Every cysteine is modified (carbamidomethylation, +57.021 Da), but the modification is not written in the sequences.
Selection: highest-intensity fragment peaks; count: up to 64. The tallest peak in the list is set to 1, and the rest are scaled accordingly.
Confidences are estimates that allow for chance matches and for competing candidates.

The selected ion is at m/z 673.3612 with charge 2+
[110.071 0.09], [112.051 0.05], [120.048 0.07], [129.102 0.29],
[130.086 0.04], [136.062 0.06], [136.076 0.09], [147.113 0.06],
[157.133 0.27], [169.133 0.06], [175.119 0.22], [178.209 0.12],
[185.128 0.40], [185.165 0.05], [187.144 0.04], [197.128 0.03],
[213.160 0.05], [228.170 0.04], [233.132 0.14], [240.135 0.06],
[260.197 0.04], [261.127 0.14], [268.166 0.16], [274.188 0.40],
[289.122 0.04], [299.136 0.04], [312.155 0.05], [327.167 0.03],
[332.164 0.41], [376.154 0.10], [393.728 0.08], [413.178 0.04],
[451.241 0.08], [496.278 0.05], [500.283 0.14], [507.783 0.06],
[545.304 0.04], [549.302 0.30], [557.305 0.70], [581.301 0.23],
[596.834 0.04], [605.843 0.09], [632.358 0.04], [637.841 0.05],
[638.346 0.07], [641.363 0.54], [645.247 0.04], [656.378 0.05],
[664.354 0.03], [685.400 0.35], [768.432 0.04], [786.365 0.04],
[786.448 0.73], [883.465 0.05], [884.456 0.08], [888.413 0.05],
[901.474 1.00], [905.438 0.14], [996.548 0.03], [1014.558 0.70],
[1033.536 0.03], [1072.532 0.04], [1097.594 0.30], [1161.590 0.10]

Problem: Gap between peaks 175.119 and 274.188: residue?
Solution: The gap comes to 99.069. The residue that fits is valine (V), residue mass 99.068.

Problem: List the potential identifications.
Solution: ALM[+15.9949]IDTKGPEVR
Confidence: 0.99

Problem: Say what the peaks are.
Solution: {"175.12": "y_1", "274.19": "y_2", "500.28": "y_4", "557.31": "y_5", "685.40": "y_6", "786.45": "y_7", "393.73": "y_7^2", "901.47": "y_8", "451.24": "y_8^2", "1014.56": "y_9", "507.78": "y_9^2", "1161.59": "y_10", "581.30": "y_10^2", "637.84": "y_11^2", "185.13": "b_2", "332.16": "b_3", "1072.53": "b_10", "768.43": "y_7-H2O", "883.47": "y_8-H2O", "884.46": "y_8-NH3", "996.55": "y_9-H2O", "1097.59": "y_10-CH4SO", "549.30": "y_10-CH4SO^2", "605.84": "y_11-CH4SO^2", "268.17": "b_3-CH4SO", "496.28": "b_5-CH4SO", "157.13": "a_2", "641.36": "precursor-CH4SO^2", "664.35": "precursor-H2O^2", "233.13": "internal LM[+15.9949]-CO", "261.13": "internal LM[+15.9949]", "376.15": "internal M[+15.9949]ID", "638.35": "y_11^2 isotope"}

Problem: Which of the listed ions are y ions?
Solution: y1, y2, y4, y5, y6, y7, y8, y9, y10 and y11.

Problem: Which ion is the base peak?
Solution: Ion: y_8. m/z: 901.474. Corresponds to the last 8 residues (DTKGPEVR), charge 1+.

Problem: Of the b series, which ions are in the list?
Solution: b2, b3 and b10.

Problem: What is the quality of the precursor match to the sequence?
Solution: The theoretical m/z is 673.3608, which gives an error of +0.5 ppm.